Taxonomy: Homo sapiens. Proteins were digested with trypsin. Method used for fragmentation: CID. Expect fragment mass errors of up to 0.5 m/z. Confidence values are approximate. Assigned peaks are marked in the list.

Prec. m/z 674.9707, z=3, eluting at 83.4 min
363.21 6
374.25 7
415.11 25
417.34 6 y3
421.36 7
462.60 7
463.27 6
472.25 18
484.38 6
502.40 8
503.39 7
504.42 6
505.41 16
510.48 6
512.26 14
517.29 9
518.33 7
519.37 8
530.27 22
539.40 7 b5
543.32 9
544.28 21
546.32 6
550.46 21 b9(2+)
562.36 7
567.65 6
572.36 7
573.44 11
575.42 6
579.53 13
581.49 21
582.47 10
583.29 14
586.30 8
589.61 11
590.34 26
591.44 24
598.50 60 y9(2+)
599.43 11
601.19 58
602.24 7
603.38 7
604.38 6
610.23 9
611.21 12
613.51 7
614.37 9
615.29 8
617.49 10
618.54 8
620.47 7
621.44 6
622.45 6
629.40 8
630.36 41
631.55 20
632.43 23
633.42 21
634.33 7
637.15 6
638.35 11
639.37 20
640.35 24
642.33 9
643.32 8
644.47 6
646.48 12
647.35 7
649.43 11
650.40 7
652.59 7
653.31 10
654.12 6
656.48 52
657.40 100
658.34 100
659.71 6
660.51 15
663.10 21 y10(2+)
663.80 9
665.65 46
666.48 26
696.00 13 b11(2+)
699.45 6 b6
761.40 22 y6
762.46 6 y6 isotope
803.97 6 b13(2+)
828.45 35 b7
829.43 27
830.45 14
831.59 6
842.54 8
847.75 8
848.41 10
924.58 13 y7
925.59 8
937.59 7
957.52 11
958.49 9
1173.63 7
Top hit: DGRPLC[Carbamidomethyl]EPC[Propionamide]YQDTLER - fairly confident, 90%
Theoretical neutral mass: 2021.8935 Da
Error: -1.6 ppm
Cleavages seen: 7 of 15
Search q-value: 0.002
Protein: Filamin-binding LIM protein 1 (FBLIM1, Q8WUP2)
Location: 227-242
Organism: Homo sapiens
Observed mass: 2021.890 Da